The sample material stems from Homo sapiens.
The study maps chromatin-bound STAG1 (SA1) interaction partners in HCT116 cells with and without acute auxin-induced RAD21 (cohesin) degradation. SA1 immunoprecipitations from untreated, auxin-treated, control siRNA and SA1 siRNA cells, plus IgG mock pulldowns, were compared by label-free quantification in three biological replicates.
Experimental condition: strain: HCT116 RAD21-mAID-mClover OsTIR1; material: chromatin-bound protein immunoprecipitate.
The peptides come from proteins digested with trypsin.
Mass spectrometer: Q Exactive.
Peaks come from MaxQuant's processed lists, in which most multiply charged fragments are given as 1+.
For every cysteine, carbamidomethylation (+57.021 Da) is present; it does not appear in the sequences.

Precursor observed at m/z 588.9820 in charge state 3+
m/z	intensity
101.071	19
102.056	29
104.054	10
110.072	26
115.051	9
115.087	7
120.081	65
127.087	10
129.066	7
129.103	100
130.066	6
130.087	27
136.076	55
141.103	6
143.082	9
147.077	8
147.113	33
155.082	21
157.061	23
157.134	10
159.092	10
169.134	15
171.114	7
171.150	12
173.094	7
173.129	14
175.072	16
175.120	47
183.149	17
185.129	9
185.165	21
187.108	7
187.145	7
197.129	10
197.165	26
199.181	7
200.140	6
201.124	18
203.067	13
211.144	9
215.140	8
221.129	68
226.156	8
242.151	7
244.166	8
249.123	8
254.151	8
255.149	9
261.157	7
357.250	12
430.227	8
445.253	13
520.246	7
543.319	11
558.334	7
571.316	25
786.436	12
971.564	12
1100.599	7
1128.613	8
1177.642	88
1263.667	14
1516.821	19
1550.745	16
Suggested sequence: TFGPVYEGKDLIAQAR - very strong
Modified residues: none | Elemental formula: C80H125N21O24 | Monoisotopic mass: 1763.9206 Da | Precursor error: +2.0 ppm | Explained intensity: 33% | Backbone bonds with an ion: 8 of 15 | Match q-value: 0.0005 | Taxon: Homo sapiens | Measured neutral mass: 1763.924 Da | Order not shown by the fragments: T1-F2, G3-V5, G8-K9, D10-L11, A13-A15
Matched peaks: 101.071: imm(Q) | 102.056: imm(E) | 120.081: imm(F) | 136.076: imm(Y) | 175.120: y1 | 221.129: a2 | 249.123: b2 | 254.151: internal-GPV | 445.253: y4 | 558.334: y5 | 786.436: y7 | 971.564: y9 | 1100.599: y10 | 1263.667: y11 | 1516.821: y14